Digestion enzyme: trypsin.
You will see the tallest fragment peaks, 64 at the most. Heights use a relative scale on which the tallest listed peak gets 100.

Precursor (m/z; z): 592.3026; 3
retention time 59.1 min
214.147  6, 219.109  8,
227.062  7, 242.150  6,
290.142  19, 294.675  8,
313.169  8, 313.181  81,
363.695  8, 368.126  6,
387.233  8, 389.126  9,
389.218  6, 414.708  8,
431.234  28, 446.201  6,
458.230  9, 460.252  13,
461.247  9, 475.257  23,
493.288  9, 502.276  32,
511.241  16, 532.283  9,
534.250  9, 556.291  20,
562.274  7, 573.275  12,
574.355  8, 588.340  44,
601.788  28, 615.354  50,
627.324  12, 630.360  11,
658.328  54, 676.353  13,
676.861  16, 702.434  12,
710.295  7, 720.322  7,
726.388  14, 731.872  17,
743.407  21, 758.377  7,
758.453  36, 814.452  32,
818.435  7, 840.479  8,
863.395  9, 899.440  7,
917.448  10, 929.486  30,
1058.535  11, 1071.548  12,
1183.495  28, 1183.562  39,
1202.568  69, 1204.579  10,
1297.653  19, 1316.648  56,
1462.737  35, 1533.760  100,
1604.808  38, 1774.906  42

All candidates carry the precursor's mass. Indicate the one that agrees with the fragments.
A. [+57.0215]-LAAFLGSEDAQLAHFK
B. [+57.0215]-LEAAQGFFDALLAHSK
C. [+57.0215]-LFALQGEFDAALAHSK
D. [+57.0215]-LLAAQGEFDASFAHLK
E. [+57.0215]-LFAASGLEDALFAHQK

Answer: A ([+57.0215]-LAAFLGSEDAQLAHFK).

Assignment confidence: fairly high
Annotation: {"1533.760": "y14", "313.181": "b3", "1202.568": "y11", "658.328": "y12++", "615.354": "y5", "1774.906": "parent", "1604.808": "y15", "1462.737": "y13", "814.452": "y7", "502.276": "y4", "929.486": "y8", "431.234": "y3", "601.788": "y11++", "743.407": "y6", "1297.653": "y12-H2O", "731.872": "y13++", "726.388": "y6-NH3", "460.252": "b4", "573.275": "y10++", "630.360": "b6", "1058.535": "y9", "389.126": "GSED internal", "363.695": "y6-NH3++", "758.377": "y14-H2O++", "242.150": "b2", "389.218": "AFLG internal"}